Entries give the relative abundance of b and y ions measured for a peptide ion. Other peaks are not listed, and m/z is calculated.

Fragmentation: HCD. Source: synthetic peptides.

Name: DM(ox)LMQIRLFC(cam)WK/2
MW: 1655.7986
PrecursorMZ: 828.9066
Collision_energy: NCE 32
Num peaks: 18
147.113 48 y1
263.070 100 b2
333.192 74 y2
376.154 63 b3
493.223 56 y3
640.291 15 y4
641.333 15 y9(2+)
697.875 44 y10(2+)
753.375 11 y5
771.393 33 y11(2+)
909.476 63 y6
1017.522 11 b8
1022.560 33 y7
1150.619 59 y8
1164.590 33 b9
1281.659 56 y9
1324.621 37 b10
1394.744 15 y10

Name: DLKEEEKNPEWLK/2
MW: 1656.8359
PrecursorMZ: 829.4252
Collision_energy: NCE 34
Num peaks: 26
147.113 76 y1
229.118 15 b2
260.197 77 y2
357.213 16 b3
446.276 68 y3
486.256 55 b4
493.743 3 b8(2+)
575.319 9 y4
606.791 9 b10(2+)
615.298 20 b5
651.322 8 y10(2+)
672.372 100 y5
699.830 8 b11(2+)
715.370 41 y11(2+)
744.341 17 b6
756.372 7 b12(2+)
771.912 15 y12(2+)
786.414 31 y6
872.436 14 b7
914.509 17 y7
986.479 14 b8
1043.552 14 y8
1172.595 23 y9
1212.574 7 b10
1301.637 26 y10
1429.732 2 y11

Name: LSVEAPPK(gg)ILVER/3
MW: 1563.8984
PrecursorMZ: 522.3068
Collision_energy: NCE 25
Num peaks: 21
175.119 2 y1
201.123 16 b2
304.162 4 y2
403.230 12 y3
429.234 4 b4
468.761 2 b8(2+)
484.798 4 y7(2+)
500.271 6 b5
516.314 24 y4
533.324 100 y8(2+)
568.843 27 y9(2+)
597.324 2 b6
629.398 18 y5
633.364 12 y10(2+)
682.898 22 y11(2+)
726.414 22 y12(2+)
871.536 2 y6
936.515 2 b8
968.589 6 y7
1065.641 12 y8
1136.679 1 y9

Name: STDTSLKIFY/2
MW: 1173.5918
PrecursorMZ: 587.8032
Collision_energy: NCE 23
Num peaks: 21
182.081 92 y1
189.087 47 b2
304.114 14 b3
329.150 52 y2
405.162 17 b4
423.732 3 b8(2+)
442.234 5 y3
492.194 6 b5
493.763 3 y8(2+)
497.266 14 b9(2+)
544.287 5 y9(2+)
570.329 17 y4
605.278 10 b6
683.413 20 y5
733.373 11 b7
770.445 36 y6
846.457 72 b8
871.492 29 y7
986.519 73 y8
993.525 100 b9
1087.567 1 y9

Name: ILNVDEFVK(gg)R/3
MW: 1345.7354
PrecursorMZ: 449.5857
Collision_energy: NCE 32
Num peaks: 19
175.119 40 y1
227.175 40 b2
258.666 5 y3(2+)
332.200 7 y4(2+)
341.218 29 b3
417.257 97 y2
440.287 6 b4
454.235 2 y6(2+)
503.769 9 y7(2+)
516.325 86 y3
555.314 6 b5
560.791 3 y8(2+)
617.333 2 y9(2+)
663.394 56 y4
684.356 4 b6
792.436 38 y5
907.463 100 y6
1006.532 23 y7
1120.575 4 y8

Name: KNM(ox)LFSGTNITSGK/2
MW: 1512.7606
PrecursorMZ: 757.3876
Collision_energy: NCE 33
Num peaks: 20
147.113 17 y1
204.134 46 y2
243.145 4 b2
291.166 66 y3
390.181 24 b3
392.214 80 y4
503.265 20 b4
505.298 21 y5
619.341 22 y6
650.333 15 b5
720.389 7 y7
737.365 6 b6
777.410 39 y8
794.387 5 b7
864.442 100 y9
895.434 5 b8
1009.477 11 b9
1011.511 80 y10
1124.595 95 y11
1271.630 14 y12

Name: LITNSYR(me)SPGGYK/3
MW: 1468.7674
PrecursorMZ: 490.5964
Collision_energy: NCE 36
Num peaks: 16
147.113 46 y1
227.175 14 b2
310.176 10 y2
367.198 9 y3
424.219 3 y4
514.762 19 y9(2+)
521.272 16 y5
571.783 16 y10(2+)
608.304 12 y6
622.307 100 y11(2+)
662.338 3 b12(2+)
678.849 18 y12(2+)
778.421 4 y7
941.484 5 y8
1028.516 20 y9
1142.559 4 y10